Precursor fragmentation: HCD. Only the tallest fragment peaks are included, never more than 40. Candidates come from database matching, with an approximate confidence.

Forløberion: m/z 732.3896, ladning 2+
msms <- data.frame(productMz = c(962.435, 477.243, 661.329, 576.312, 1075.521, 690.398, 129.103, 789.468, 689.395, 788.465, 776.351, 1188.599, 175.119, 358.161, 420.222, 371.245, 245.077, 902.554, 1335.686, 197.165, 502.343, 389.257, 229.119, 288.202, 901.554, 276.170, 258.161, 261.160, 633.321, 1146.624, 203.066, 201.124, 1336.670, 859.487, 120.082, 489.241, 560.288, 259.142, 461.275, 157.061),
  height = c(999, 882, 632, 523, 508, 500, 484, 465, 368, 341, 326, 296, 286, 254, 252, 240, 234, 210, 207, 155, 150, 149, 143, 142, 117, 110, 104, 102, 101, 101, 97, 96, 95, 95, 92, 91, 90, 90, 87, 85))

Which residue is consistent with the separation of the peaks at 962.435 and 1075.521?
Observed difference: 113.086. Matching residue: leucine or isoleucine (L/I). Residue mass: 113.084.

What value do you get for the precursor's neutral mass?
The expression (m/z − 1.00728) × 2 evaluates to 1462.765 Da.

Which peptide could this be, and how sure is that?
KFLIWDTAGQER (very high, 99%)

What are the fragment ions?
175.119 (y1); 489.241 (y4); 560.288 (y5); 661.329 (y6); 776.351 (y7); 962.435 (y8); 1075.521 (y9); 1188.599 (y10); 1335.686 (y11); 276.170 (b2); 389.257 (b3); 502.343 (b4); 258.161 (b2-H2O); 259.142 (b2-NH3); 371.245 (b3-H2O); 261.160 (int FL); 120.082 (imm. F)